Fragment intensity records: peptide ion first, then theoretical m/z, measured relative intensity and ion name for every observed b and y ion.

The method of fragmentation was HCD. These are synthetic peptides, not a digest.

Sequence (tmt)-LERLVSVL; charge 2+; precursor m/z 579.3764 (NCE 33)
132.102 [13.0] = y1
231.170 [16.0] = y2
318.202 [3.0] = y3
343.254 [8.0] = b1
371.245 [12.0] = b4++
420.779 [25.0] = b5++
464.295 [59.0] = b6++
472.297 [13.0] = b2
513.829 [100.0] = b7++
628.398 [3.0] = b3
686.456 [13.0] = y6
815.499 [11.0] = y7
840.550 [6.0] = b5
927.582 [7.0] = b6
1026.651 [5.0] = b7

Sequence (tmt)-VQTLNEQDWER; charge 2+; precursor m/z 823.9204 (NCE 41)
175.119 [91.0] = y1
304.162 [11.0] = y2
329.239 [54.0] = b1
457.297 [47.0] = b2
490.241 [100.0] = y3
558.345 [43.0] = b3
605.268 [7.0] = y4
671.429 [22.0] = b4
733.326 [12.0] = y5
785.472 [20.0] = b5
862.369 [4.0] = y6
914.514 [9.0] = b6
976.412 [5.0] = y7
1042.573 [2.0] = b7
1089.496 [5.0] = y8
1157.600 [9.0] = b8
1190.544 [5.0] = y9
1318.602 [5.0] = y10

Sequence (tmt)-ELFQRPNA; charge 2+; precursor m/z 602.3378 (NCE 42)
204.098 [21.0] = y2
301.151 [62.0] = y3
359.213 [75.0] = b1
452.266 [34.0] = b5++
457.252 [10.0] = y4
472.297 [100.0] = b2
557.814 [9.0] = b7++
585.310 [11.0] = y5
619.365 [90.0] = b3
732.379 [16.0] = y6
747.424 [44.0] = b4
845.463 [39.0] = y7

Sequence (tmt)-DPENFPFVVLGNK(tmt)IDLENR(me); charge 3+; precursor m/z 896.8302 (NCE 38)
189.135 [17.0] = y1
303.178 [33.0] = y2
345.197 [100.0] = b1
432.220 [3.0] = y3
442.250 [3.0] = b2
545.304 [41.0] = y4
565.840 [2.0] = y7++
571.292 [11.0] = b3
622.862 [4.0] = y8++
651.372 [10.0] = y9++
660.331 [7.0] = y5
685.335 [33.0] = b4
707.914 [8.0] = y10++
757.449 [8.0] = y11++
773.415 [5.0] = y6
806.983 [3.0] = y12++
832.404 [41.0] = b5
880.517 [1.0] = y13++
929.043 [15.0] = y14++
958.538 [3.0] = b13++
1002.578 [3.0] = y15++
1015.080 [2.0] = b14++
1059.599 [2.0] = y16++
1072.593 [7.0] = b15++
1076.525 [11.0] = b7
1130.673 [2.0] = y7
1172.647 [10.0] = y18++
1175.593 [7.0] = b8
1193.657 [3.0] = b17++
1244.716 [2.0] = y8
1250.678 [1.0] = b18++
1274.662 [4.0] = b9
1301.737 [10.0] = y9
1387.746 [2.0] = b10
1414.822 [7.0] = y10
1513.890 [5.0] = y11
1612.958 [2.0] = y12
1760.027 [1.0] = y13
1857.080 [3.0] = y14

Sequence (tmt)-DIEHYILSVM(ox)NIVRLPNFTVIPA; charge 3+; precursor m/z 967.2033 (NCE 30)
187.108 [100.0] = y2
300.192 [14.0] = y3
345.197 [4.0] = b1
362.695 [9.0] = b4++
444.227 [28.0] = b5++
458.281 [2.0] = b2
500.769 [22.0] = b6++
557.311 [23.0] = b7++
587.324 [8.0] = b3
600.827 [10.0] = b8++
723.879 [10.0] = b10++
724.383 [20.0] = b4
780.900 [12.0] = b11++
837.442 [18.0] = b12++
886.976 [14.0] = b13++
965.027 [21.0] = b14++
1000.530 [9.0] = b6
1021.569 [72.0] = b15++
1113.614 [11.0] = b7
1127.117 [8.0] = b17++
1200.646 [8.0] = b8
1226.726 [3.0] = y11
1251.175 [12.0] = b19++
1300.709 [28.0] = b20++
1357.251 [25.0] = b21++

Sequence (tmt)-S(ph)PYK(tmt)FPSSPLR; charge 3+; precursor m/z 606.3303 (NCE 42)
175.119 [100.0] = y1
280.164 [1.0] = y5++
288.203 [3.0] = y2
328.690 [2.0] = y6++
385.256 [16.0] = y3
397.169 [36.0] = b1
472.288 [8.0] = y4
507.775 [14.0] = b4++
559.320 [9.0] = y5
580.853 [11.0] = y8++
581.309 [9.0] = b5++
656.373 [45.0] = y6
662.385 [7.0] = y9++
710.911 [43.0] = y10++
803.441 [18.0] = y7
1160.699 [1.0] = y8
1323.762 [1.0] = y9

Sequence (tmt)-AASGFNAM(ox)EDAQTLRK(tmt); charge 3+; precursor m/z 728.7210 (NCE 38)
301.207 [27.1] = b1
323.234 [6.2] = y3++
372.244 [20.8] = b2
373.758 [2.1] = y4++
376.276 [25.0] = y1
437.787 [4.2] = y5++
459.276 [14.6] = b3
473.306 [100.0] = y6++
516.298 [18.8] = b4
530.819 [12.5] = y7++
595.341 [8.3] = y8++
663.366 [18.8] = b5
746.509 [4.2] = y4
777.409 [16.7] = b6
848.446 [10.4] = b7
945.604 [6.2] = y6
1060.631 [2.1] = y7
1189.674 [2.1] = y8

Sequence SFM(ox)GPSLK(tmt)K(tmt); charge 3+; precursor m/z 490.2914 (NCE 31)
235.108 [7.0] = b2
367.270 [8.0] = y2++
376.276 [6.0] = y1
382.143 [4.0] = b3
423.812 [6.0] = y3++
467.328 [7.0] = y4++
515.855 [44.0] = y5++
544.366 [100.0] = y6++
617.883 [33.0] = y7++

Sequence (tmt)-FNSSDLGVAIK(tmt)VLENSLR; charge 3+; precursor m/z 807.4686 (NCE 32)
175.119 [38.9] = y1
288.203 [5.6] = y2
377.239 [16.7] = b1
489.278 [33.3] = y4
491.282 [11.1] = b2
594.369 [11.1] = y8++
618.321 [11.1] = y5
650.911 [16.7] = y9++
686.430 [27.8] = y10++
731.405 [16.7] = y6
735.964 [5.6] = y11++
764.475 [11.1] = y12++
780.373 [72.2] = b5
795.966 [44.4] = b11++
821.017 [100.0] = y13++
830.473 [16.7] = y7
845.501 [27.8] = b12++
878.530 [5.6] = y14++
893.457 [5.6] = b6
902.043 [22.2] = b13++
922.046 [5.6] = y15++
950.478 [27.8] = b7
965.562 [16.7] = y16++
966.564 [55.6] = b14++
1022.584 [33.3] = y17++
1023.585 [27.8] = b15++
1049.547 [16.7] = b8
1067.101 [22.2] = b16++
1120.584 [16.7] = b9
1123.643 [38.9] = b17++
1187.731 [16.7] = y8
1233.668 [5.6] = b10
1300.815 [5.6] = y9
1371.852 [11.1] = y10

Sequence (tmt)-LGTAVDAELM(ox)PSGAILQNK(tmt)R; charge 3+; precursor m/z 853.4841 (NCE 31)
175.119 [12.5] = y1
343.254 [37.5] = b1
501.323 [12.5] = b3
572.361 [25.0] = b4
656.899 [100.0] = y10++
671.429 [25.0] = b5
730.416 [12.5] = y11++
786.456 [75.0] = b6
786.958 [12.5] = y12++
857.493 [25.0] = b7
886.998 [37.5] = y14++
986.536 [75.0] = b8
1099.620 [37.5] = b9
1108.599 [12.5] = y19++
1246.655 [25.0] = b10
1312.790 [62.5] = y10

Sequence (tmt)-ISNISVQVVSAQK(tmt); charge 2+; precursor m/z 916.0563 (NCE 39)
343.254 [68.0] = b1
376.276 [71.0] = y1
430.286 [38.0] = b2
504.334 [49.0] = y2
544.329 [100.0] = b3
575.371 [33.0] = y3
644.395 [4.0] = y10++
657.413 [53.0] = b4
662.403 [81.0] = y4
744.445 [71.0] = b5
761.472 [52.0] = y5
843.514 [35.0] = b6
860.540 [35.0] = y6
971.572 [72.0] = b7
988.599 [27.0] = y7
1070.641 [36.0] = b8
1087.667 [10.0] = y8
1169.709 [20.0] = b9
1174.699 [30.0] = y9
1256.741 [7.0] = b10
1287.783 [6.0] = y10
1401.826 [5.0] = y11
1455.837 [3.0] = b12
1488.858 [12.0] = y12

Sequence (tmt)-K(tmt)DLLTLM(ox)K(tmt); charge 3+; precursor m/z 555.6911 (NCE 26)
294.218 [6.0] = b1++
318.701 [6.0] = y3++
351.731 [100.0] = b2++
369.225 [5.0] = y4++
376.276 [13.0] = y1
408.273 [32.0] = b3++
464.815 [64.0] = b4++
515.339 [46.0] = b5++
523.311 [23.0] = y2
571.881 [46.0] = b6++
636.395 [18.0] = y3
645.399 [12.0] = b7++
702.455 [3.0] = b2
737.443 [26.0] = y4
815.539 [4.0] = b3
850.527 [11.0] = y5
928.623 [6.0] = b4
963.611 [23.0] = y6

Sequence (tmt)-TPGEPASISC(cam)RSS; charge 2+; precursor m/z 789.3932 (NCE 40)
193.082 [2.0] = y2
331.218 [100.0] = b1
349.183 [4.0] = y3
482.729 [2.0] = y9++
485.292 [7.0] = b3
509.214 [6.0] = y4
596.246 [9.0] = y5
614.335 [40.0] = b4
693.356 [5.0] = b11++
709.330 [6.0] = y6
711.387 [2.0] = b5
736.872 [2.0] = b12++
782.425 [7.0] = b6
796.362 [9.0] = y7
867.399 [5.0] = y8
869.457 [13.0] = b7
964.452 [55.0] = y9
982.541 [3.0] = b8
1069.573 [2.0] = b9
1093.494 [3.0] = y10
1150.516 [6.0] = y11
1247.568 [47.0] = y12